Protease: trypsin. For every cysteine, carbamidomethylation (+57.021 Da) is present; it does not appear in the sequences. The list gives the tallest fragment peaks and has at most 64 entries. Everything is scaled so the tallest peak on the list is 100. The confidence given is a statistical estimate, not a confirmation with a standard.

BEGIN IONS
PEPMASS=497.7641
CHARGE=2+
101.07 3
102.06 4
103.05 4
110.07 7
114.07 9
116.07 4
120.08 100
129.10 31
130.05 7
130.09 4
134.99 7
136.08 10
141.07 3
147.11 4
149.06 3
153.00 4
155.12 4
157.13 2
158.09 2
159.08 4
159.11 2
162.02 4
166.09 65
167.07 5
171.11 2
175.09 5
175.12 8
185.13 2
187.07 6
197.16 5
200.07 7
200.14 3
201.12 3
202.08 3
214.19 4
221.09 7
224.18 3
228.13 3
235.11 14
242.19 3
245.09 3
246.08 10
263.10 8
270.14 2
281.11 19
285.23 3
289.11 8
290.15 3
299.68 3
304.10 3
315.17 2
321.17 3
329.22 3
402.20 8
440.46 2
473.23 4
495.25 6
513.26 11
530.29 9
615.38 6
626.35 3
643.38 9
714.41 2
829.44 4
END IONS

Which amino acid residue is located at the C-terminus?
Phenylalanine, i.e. F.

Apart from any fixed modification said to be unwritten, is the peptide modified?
No, none.

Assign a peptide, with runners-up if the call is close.
#1 KISSNLADF, probability 99%

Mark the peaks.
imm F 120.08, internal LA-CO 157.13, internal AD-CO 159.08, y1 166.09, internal LA 185.13, internal AD 187.07, internal NL-CO 200.14, internal IS 201.12, internal SN 202.08, a2 214.19, b2-H2O 224.18, internal NL 228.13, b2 242.19, y2-H2O 263.10, y2 281.11, internal SSN 289.11, internal SNL 315.17, b3 329.22, internal ISSN 402.20, b5-NH3 513.26, b5 530.29, a6 615.38, b6-NH3 626.35, b6 643.38, b7 714.41, b8 829.44